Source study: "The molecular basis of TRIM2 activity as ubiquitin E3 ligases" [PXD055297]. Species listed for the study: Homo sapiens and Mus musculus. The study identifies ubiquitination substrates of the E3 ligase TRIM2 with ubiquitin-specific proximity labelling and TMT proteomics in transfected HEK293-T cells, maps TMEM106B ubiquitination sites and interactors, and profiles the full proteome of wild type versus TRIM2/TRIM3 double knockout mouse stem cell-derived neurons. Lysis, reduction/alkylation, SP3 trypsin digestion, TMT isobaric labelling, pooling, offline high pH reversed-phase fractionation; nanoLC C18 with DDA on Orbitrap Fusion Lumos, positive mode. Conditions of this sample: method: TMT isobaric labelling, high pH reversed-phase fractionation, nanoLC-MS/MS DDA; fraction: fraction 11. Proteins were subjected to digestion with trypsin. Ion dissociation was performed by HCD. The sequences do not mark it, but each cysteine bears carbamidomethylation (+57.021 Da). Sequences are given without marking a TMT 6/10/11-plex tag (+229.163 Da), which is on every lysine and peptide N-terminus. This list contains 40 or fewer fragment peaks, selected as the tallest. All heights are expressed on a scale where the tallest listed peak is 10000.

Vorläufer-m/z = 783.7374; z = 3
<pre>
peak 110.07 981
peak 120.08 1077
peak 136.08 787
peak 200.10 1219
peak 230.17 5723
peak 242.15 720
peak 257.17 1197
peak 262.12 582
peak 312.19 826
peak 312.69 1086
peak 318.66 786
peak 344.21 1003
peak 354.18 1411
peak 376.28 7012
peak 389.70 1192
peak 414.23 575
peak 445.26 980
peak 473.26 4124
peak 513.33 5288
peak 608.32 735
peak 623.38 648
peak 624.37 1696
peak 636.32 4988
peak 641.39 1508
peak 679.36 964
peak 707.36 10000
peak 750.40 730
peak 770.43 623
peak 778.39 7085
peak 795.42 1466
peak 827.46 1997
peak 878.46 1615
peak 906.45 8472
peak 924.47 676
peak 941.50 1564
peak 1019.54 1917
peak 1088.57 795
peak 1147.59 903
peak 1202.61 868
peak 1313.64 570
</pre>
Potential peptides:
  NEYAAQLQNFNGEQHK (firm)
Modifications: only the fixed ones; Chemical formula: C97[13C]8H159N27[15N]2O32; Theoretical neutral mass: 2348.1915 Da; Error: -0.5 ppm; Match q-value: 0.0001; Measured neutral mass: 2348.190 Da; Order not fixed by the main ion series: none
Fragment annotation: immonium H 110.07, immonium F 120.08, immonium Y 136.08, int AQ 200.10, tag ion 230.17, int QL 242.15, y2²⁺ 257.17, int NF 262.12, y3-NH3²⁺ 312.69, b1 344.21, y1 376.28, y5²⁺ 414.23, a2 445.26, b2 473.26, y2 513.33, a3 608.32, y3-H2O 623.38, y3-NH3 624.37, b3 636.32, y3 641.39, a4 679.36, b4 707.36, a5 750.40, y4 770.43, b5 778.39, y5 827.46, a6 878.46, b6 906.45, y6-NH3 924.47, y6 941.50, b7 1019.54, y7 1088.57, b8 1147.59, y8 1202.61, y9-NH3 1313.64